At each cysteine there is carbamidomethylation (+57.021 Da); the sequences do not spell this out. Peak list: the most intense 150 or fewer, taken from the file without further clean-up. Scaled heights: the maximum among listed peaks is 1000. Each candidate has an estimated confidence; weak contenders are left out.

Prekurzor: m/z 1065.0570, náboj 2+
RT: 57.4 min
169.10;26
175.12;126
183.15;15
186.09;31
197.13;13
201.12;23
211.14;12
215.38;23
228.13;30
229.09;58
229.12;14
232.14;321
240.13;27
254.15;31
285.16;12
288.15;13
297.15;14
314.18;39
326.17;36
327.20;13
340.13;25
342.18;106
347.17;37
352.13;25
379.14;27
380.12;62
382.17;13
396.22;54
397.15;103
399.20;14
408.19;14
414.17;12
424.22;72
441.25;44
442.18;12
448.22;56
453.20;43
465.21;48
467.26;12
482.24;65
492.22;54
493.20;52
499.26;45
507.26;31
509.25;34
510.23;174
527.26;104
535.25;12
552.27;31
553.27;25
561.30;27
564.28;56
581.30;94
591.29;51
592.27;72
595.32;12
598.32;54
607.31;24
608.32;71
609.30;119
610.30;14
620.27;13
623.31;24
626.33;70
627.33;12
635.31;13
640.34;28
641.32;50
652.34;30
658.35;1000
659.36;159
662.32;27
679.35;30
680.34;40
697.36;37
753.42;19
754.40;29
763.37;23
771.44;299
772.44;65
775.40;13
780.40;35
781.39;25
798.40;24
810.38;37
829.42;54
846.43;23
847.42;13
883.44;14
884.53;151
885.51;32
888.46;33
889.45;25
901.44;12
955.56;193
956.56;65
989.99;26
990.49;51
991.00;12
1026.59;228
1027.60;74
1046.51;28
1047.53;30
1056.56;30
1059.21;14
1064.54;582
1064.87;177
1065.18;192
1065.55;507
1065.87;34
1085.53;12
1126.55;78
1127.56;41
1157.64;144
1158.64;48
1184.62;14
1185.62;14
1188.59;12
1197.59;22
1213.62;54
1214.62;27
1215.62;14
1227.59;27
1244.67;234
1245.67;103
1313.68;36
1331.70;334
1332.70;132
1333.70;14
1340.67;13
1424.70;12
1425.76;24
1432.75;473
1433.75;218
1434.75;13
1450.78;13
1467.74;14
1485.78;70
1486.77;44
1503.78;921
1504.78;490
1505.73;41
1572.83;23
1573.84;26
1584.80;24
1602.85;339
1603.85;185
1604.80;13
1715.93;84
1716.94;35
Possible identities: {"GQGGNLVATSSMAALLPLTDGR": "99%"}
Mods: none; Chemical formula: C89H153N27O31S; Precursor mass error: +2.3 ppm; Matched intensity: 67%; Bond coverage: 18 of 21; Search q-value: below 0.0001; Source protein: Short chain dehydrogenase (FRAAL3551, Q0RJW6); Species: Frankia alni; Precursor neutral mass: 2128.099 Da; Order not fixed by the main ion series: G1-Q2, G3-N5
Identified fragments: y1 175.12; int(LP-CO) 183.15; b2 186.09; int(LP) 211.14; int(NL) 228.13; int(GGN) 229.09; y2 232.14; int(GNL) 285.16; int(NLV) 327.20; int(GGNL) 342.18; y3 347.17; b5-NH3 397.15; b5 414.17; y4 448.22; a6 499.26; b6-H2O 509.25; b6-NH3 510.23; b6 527.26; y5 561.30; b7-H2O 608.32; b7-NH3 609.30; b7-NH3 iso1 610.30; b7 626.33; b7 iso1 627.33; y6-H2O 640.34; y6-NH3 641.32; y6 658.35; y6 iso1 659.36; b8-H2O 679.35; b8-NH3 680.34; y7-H2O 753.42; y7-NH3 754.40; y7 771.44; y7 iso1 772.44; b9-H2O 780.40; b9-H2O iso1 781.39; y8 884.53; y9 955.56; y9 iso1 956.56; y10 1026.59; y10 iso1 1027.60; y11 1157.64; y11 iso1 1158.64; y12 1244.67; y12 iso1 1245.67; y13-H2O 1313.68; y13 1331.70; y13 iso1 1332.70; y13 iso2 1333.70; b15-H2O 1340.67; y14 1432.75; y14 iso1 1433.75; y14 iso2 1434.75; y15-H2O 1485.78; y15-H2O iso1 1486.77; y15 1503.78; y15 iso1 1504.78; y16 1602.85; y16 iso1 1603.85; y17 1715.93; y17 iso1 1716.94

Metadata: The sample was obtained from Frankia alni ACN14a. Conditions of this sample: strain: ACN14a. The proteins underwent trypsin digestion. Instrument: Q Exactive.